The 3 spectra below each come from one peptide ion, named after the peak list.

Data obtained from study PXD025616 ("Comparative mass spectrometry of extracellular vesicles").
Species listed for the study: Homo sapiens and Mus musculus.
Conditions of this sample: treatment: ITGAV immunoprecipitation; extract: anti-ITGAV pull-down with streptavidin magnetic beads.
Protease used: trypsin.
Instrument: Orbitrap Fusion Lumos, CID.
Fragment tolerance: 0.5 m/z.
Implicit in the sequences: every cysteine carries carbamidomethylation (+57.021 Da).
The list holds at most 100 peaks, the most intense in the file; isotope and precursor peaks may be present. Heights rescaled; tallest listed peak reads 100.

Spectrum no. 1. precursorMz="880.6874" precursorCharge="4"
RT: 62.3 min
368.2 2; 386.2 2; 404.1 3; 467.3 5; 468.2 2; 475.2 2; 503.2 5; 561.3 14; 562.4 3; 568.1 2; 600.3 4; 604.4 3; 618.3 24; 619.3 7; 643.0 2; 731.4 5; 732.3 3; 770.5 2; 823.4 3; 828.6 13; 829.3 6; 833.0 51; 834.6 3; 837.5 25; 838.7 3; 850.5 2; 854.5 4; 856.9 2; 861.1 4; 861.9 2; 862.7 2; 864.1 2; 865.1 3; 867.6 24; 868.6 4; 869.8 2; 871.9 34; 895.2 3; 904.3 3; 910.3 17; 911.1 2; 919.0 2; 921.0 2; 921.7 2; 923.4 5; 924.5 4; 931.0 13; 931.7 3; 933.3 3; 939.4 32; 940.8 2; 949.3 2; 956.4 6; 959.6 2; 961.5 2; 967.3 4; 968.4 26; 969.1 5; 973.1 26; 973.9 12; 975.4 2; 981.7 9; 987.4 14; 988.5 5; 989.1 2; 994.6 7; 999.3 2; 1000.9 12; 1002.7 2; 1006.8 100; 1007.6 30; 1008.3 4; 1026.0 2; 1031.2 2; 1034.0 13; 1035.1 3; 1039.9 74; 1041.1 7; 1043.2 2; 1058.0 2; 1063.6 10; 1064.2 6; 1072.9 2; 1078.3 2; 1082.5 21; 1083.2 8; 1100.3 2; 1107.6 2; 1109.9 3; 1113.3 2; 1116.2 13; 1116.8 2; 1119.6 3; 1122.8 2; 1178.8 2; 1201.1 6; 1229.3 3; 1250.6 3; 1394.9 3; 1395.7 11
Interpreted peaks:
mz,ion
561.3,y5
731.4,y7
987.4,b28+++
1116.2,b32+++
618.3,y6 or b7
968.4,y26+++ or b27+++
562.4,y5 M+1
732.3,y7 M+1
Suggested sequence: STTGAVTTGNYANWVQEKPDHLFTGLIGGTNNR
Certainty: 85%
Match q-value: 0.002
Precursor neutral mass: 3518.720 Da
Stretches of unproven order: S1-L26, I27-G28, G29-N32

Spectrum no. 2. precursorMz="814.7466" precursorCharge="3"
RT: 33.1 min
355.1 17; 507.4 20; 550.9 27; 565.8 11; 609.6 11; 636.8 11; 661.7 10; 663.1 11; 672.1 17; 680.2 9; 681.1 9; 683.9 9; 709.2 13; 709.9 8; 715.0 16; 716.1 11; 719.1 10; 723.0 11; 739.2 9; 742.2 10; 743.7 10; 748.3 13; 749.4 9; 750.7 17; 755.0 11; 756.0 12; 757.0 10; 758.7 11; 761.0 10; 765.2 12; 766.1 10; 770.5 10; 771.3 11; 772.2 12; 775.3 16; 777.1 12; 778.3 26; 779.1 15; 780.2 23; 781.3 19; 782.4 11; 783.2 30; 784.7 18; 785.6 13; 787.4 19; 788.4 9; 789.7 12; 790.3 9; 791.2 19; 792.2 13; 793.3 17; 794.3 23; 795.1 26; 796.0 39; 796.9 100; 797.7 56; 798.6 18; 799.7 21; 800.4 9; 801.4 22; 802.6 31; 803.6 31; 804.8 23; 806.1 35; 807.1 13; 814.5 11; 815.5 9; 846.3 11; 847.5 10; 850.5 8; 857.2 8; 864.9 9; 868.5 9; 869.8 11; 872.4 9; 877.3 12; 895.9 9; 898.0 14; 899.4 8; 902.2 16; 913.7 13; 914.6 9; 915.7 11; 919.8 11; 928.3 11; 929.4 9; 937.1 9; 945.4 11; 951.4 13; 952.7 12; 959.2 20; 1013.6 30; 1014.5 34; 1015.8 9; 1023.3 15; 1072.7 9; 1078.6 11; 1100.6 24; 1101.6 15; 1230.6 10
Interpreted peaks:
mz,ion
1013.6,y9
765.2,y14++
902.2,y17++
959.2,y18++
1023.3,y19++
1072.7,y20++
799.7,b16++
550.9,b11++ or y10++
672.1,y12++ or b13++
1100.6,y10 or b11
Suggested sequence: ANLVKNGCGGEIESPASSFHVLR
Certainty: 99%
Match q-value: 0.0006
Precursor neutral mass: 2441.218 Da
Stretches of unproven order: A1-L3, G7-G9, G10-S14, P15-A16, S17-R23

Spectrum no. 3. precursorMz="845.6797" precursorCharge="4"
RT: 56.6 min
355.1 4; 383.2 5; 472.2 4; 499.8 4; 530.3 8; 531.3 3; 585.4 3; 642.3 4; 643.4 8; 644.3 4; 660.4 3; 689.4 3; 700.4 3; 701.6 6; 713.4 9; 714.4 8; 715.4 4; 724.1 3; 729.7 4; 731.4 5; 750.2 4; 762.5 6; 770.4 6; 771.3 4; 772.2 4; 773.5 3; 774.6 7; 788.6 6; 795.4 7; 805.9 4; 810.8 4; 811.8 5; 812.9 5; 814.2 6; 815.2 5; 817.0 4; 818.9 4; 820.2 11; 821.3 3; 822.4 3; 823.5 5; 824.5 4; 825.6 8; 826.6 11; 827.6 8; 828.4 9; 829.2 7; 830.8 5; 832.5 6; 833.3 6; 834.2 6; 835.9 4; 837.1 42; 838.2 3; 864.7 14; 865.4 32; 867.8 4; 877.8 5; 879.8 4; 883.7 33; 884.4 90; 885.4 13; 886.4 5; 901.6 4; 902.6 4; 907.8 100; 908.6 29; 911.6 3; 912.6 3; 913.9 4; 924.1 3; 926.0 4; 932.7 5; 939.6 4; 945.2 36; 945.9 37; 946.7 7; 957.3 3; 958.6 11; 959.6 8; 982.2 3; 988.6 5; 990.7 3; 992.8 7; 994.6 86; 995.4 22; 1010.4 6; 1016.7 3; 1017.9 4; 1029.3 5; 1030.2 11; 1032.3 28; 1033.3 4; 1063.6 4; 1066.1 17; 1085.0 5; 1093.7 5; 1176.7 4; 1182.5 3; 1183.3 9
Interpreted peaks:
mz,ion
472.2,y3
585.4,y4
700.4,y5
828.4,y7
958.6,y18++
883.7,y26+++
945.2,y28+++
660.4,b6
731.4,b7
530.3,b5-NH3
643.4,b6-NH3
713.4,b7-H2O
907.8,y17++ or y27+++
531.3,b5-NH3 M+1
644.3,b6-NH3 M+1
Suggested sequence: QGTIFLAGPPLVKAATGEEVSAEDLGGADLHCR
Certainty: 99%
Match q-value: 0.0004
Precursor neutral mass: 3378.690 Da
Stretches of unproven order: Q1-F5, G8-A15, T16-G26, G27-A28, H31-R33